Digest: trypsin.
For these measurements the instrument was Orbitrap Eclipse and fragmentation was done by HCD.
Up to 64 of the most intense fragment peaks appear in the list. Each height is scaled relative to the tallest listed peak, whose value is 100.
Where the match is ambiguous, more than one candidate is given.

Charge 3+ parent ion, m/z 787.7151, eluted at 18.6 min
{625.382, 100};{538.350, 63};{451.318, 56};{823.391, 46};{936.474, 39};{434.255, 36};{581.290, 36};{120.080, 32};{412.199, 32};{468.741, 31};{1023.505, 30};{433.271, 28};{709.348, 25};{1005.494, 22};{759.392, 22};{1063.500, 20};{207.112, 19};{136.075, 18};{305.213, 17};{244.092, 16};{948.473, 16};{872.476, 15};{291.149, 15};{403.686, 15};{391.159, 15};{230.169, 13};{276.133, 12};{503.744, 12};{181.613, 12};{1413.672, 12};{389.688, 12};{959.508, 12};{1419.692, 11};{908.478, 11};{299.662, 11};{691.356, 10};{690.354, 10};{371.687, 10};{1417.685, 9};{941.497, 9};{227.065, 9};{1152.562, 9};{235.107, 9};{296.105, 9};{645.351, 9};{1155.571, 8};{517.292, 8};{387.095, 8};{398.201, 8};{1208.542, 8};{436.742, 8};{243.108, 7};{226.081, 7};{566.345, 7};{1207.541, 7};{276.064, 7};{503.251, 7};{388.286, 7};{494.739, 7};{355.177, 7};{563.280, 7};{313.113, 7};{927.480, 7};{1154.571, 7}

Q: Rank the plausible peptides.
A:
#1 (+304.21)-EM(+15.99)QNLSFQDC(+57.02)YSSK(+304.21) - 99%

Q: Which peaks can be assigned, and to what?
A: imm F 120.080; imm Y 136.075; int(SF-28) 207.112; int(SF) 235.107; int(QN) 243.108; int(QD) 244.092; int(DC(+57.02)) 276.064; int(FQ) 276.133; cleaved tag 305.213; int(FQD) 391.159; b(1) 434.255; y(1) 451.318; b(2)-64 517.292; y(2) 538.350; b(2)-18 563.280; b(2) 581.290; y(3) 625.382; b(3)-64 645.351; b(3) 709.348; b(4)-64 759.392; b(4) 823.391; b(5)-64 872.476; a(5) 908.478; b(5) 936.474; y(5) 948.473; b(6)-64 959.508; b(6)-18 1005.494; b(6) 1023.505; y(6) 1063.500; b(7)-18 1152.562

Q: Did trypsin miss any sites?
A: None were missed.

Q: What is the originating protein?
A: Enoyl-CoA hydratase, mitochondrial (ECHS1, P30084), residues 102 to 115.

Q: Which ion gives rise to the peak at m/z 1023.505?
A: The signal at m/z 1023.505 corresponds to b(6), namely the first 6 residues (EMQNLS), charge 1+.